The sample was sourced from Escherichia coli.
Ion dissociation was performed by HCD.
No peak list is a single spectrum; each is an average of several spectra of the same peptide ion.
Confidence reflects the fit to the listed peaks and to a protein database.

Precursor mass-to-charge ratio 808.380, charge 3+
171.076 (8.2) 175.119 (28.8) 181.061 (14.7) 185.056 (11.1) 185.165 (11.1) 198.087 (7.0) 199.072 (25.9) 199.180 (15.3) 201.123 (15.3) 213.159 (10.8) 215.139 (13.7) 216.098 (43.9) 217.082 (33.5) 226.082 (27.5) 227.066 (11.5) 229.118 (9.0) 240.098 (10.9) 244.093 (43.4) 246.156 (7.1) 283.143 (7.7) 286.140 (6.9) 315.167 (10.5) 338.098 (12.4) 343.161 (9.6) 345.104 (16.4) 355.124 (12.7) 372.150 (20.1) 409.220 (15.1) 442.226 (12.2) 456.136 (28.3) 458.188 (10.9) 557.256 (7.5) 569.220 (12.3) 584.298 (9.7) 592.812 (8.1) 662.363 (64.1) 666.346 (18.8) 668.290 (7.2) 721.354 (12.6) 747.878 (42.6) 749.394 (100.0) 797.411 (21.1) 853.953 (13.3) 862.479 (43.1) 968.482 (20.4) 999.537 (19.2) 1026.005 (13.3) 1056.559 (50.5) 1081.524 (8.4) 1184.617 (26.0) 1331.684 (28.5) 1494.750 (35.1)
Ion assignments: 175.119 = y1 +R; 246.156 = y2 +A; 409.220 = y3 +Y; 662.363 = y6 +PGV; 749.394 = y7 +S; 862.479 = y8 +I; 999.537 = y9 +H; 1056.559 = y10 +G; 1184.617 = y11 +Q; 592.812 = y11++; 1331.684 = y12 +F; 666.346 = y12++; 1494.750 = y13 +Y; 747.878 = y13++; 797.411 = y14++ +V; 853.953 = y15++ +L; 968.482 = y18++ +GGD; 1026.005 = y19++ +D; 584.298 = y11-NH3++; 1081.524 = y20-NH3++; 227.066 = b2-H2O; 355.124 = b3-H2O; 217.082 = a2; 185.165 = internal LV-CO; 201.123 = internal IS; 213.159 = internal LV; 216.098 = internal QD-CO; 229.118 = internal DL; 244.093 = internal QD; 286.140 = internal GDL; 343.161 = internal GGDL; 345.104 = internal DGGD
Candidate peptides: {"N(+0.98)EQDGGDLVYFQGHISPGVYAR": 0.85, "NEQ(+0.98)DGGDLVYFQGHISPGVYAR": 0.10}
Localization is not certain.
PTMs: deamidation on N1
Molecular formula: C107H155N29O36
Source protein: Pyruvate dehydrogenase E1 component (aceE, P0AFG8)
Position in protein: 130-151
Taxon: Escherichia coli
Order not shown by the fragments: N1-Q3, G5-D7, P17-V19